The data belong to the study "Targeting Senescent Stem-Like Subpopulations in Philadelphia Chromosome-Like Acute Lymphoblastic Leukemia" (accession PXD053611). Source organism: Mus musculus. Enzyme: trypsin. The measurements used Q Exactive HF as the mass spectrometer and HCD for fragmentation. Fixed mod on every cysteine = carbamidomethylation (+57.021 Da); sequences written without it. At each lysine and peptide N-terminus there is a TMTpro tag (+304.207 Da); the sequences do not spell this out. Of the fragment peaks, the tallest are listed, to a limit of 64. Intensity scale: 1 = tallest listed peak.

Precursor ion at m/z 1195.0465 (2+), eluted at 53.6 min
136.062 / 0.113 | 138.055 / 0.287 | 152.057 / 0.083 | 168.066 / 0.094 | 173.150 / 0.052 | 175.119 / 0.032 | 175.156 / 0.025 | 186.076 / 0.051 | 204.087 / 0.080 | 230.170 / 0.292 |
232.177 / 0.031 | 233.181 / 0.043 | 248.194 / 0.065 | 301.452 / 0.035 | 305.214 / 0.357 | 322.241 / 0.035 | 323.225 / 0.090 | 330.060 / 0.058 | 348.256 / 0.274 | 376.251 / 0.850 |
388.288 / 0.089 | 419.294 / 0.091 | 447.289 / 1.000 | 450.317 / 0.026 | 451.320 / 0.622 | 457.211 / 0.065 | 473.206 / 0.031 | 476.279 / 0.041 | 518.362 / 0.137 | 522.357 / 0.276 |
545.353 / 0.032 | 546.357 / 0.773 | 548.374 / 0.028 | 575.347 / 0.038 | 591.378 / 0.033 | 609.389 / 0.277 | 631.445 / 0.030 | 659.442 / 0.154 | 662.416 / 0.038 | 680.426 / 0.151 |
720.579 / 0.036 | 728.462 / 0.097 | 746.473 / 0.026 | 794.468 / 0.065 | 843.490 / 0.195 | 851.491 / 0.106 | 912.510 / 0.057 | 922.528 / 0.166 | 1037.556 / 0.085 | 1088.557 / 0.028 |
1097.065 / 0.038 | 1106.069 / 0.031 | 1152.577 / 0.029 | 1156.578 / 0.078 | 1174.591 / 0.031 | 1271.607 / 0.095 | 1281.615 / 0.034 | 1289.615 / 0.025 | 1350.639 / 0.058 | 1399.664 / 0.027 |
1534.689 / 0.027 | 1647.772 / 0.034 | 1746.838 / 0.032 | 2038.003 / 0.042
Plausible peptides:
  AAVLS[+79.9663]DS[+79.9663]EDDAGNASAK, secure, 99%
Modifications: phosphorylation on S5 and phosphorylation on S7; Chemical formula: C80[13C]14H157N21[15N]4O42P2; Monoisotopic mass: 2388.0744 Da; Precursor error: +1.7 ppm; Matched intensity: 71%; Cleavages seen: 14 of 16; Protein match: Protein IWS1 homolog (Iws1, Q8C1D8); Residues: 339-355; Taxon: Mus musculus; Neutral mass: 2388.078 Da; Order not shown by the fragments: S5-S7
Peak annotations: 447.289 (b2) | 376.251 (b1) | 546.357 (b3) | 451.320 (y1) | 305.214 (intact tag) | 609.389 (y3) | 522.357 (y2) | 348.256 (a1) | 843.490 (b6-H3PO4) | 922.528 (y7) | 659.442 (b4) | 680.426 (y4) | 518.362 (a3) | 851.491 (y6) | 728.462 (b5-H3PO4) | 419.294 (a2) | 1037.556 (y8) | 794.468 (y5) | 1350.639 (y11-H3PO4) | 662.416 (y4-H2O) | 1281.615 (y10) | 591.378 (y3-H2O) | 631.445 (a4) | 1152.577 (y9)